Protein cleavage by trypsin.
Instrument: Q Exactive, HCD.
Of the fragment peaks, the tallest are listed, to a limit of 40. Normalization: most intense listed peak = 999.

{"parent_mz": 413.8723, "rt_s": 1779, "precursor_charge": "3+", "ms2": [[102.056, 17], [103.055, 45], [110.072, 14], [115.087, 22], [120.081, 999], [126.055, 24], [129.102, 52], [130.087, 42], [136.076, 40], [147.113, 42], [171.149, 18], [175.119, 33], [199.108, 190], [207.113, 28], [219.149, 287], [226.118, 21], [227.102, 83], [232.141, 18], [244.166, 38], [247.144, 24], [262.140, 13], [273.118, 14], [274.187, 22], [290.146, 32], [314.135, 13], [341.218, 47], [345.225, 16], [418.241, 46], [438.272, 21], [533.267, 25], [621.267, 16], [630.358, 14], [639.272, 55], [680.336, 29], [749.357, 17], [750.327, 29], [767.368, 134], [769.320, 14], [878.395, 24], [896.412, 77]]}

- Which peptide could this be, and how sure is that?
  FVPESFDRDK
Probability correct: 0.99

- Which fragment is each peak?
  147.11	y1
262.14	y2
418.24	y3
533.27	y4
680.34	y5
767.37	y6
896.41	y7
247.14	b2
129.10	y1-18
130.09	y1-17
749.36	y6-18
878.40	y7-18
219.15	a2
199.11	PE-28 internal
227.10	PE internal
314.14	PES internal
102.06	E immonium
120.08	F immonium